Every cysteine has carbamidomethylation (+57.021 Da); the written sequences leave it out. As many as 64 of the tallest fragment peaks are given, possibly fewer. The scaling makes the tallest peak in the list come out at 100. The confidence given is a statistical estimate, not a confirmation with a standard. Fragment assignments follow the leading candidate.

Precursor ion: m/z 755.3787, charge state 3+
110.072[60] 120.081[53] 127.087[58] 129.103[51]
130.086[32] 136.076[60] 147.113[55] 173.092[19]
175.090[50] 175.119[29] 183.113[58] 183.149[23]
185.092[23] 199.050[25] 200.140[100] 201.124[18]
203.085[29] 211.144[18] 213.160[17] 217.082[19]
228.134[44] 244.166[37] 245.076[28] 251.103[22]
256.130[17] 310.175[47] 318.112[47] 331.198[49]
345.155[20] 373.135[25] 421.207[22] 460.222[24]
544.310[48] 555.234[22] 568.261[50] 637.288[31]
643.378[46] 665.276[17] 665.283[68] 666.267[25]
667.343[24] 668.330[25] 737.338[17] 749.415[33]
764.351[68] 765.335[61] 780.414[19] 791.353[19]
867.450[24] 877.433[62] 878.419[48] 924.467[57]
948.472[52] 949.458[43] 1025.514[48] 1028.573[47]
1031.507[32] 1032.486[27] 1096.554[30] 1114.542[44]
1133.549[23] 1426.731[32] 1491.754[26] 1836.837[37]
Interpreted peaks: 110.072 -> immonium H | 129.103 -> y1-H2O | 130.086 -> y1-NH3 | 136.076 -> immonium Y | 147.113 -> y1 | 173.092 -> int(AT) | 183.113 -> int(SL-H2O) | 200.140 -> a2 | 201.124 -> int(SL) | 213.160 -> int(VL) | 228.134 -> b2 | 310.175 -> y2 | 421.207 -> y3-H2O | 568.261 -> y4 | 665.283 -> b6-H2O | 666.267 -> b6-NH3 | 764.351 -> b7-H2O | 765.335 -> b7-NH3 | 780.414 -> y6 | 867.450 -> y7 | 877.433 -> b8-H2O | 878.419 -> b8-NH3 | 924.467 -> y8 | 948.472 -> b9-H2O | 949.458 -> b9-NH3 | 1025.514 -> y9 | 1096.554 -> y10
Peptide call: QVGCTHVLATTATGSLVEEYK
Reliability: very likely, 90%
PTMs: only the fixed ones
Mass error: -0.5 ppm
Matched intensity: 52%
Measured neutral mass: 2263.114 Da
Order not fixed by the main ion series: Q1-V2, G3-T11, L16-V17

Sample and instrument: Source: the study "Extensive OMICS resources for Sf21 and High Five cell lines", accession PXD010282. The study covers Spodoptera frugiperda and Trichoplusia ni. Recorded for this sample: strain: Sf21; material: cells; extract: tryptic peptides, high pH reversed-phase prefractionated; method: MaxQuant Andromeda peak list, HCD FTMS. The digest was prepared with trypsin. Multiply charged fragments may be listed at their singly charged m/z, since the data were charge-deconvoluted.